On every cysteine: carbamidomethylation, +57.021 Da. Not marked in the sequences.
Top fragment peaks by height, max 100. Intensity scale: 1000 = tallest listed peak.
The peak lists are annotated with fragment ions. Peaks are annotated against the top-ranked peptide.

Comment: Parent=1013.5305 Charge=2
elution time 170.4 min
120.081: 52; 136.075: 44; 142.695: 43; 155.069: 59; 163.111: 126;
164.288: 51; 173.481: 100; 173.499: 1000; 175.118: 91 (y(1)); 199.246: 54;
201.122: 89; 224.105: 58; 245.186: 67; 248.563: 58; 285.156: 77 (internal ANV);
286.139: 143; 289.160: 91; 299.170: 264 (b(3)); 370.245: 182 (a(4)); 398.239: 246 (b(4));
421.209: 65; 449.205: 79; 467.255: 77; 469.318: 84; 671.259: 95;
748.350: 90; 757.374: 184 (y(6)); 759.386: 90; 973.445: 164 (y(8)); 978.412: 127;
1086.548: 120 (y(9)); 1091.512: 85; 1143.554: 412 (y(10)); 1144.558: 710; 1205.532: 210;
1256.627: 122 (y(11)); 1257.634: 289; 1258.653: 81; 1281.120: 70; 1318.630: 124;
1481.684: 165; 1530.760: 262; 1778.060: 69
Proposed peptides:
- LANVVSWIGLTDQNGPWR	0.90
Explained intensity: 28% | Bond coverage: 8 of 17 | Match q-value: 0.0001 | Protein match: C-type lectin domain family 10 member A (Clec10a, P49300) | Order not shown by the fragments: L1-N3, V5-W7, T11-D12, Q13-W17

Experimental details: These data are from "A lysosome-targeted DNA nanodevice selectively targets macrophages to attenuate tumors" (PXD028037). In terms of species, the sample is from Mus musculus. The proteins were cleaved with trypsin. Spectra were recorded on Orbitrap Fusion Lumos using HCD fragmentation.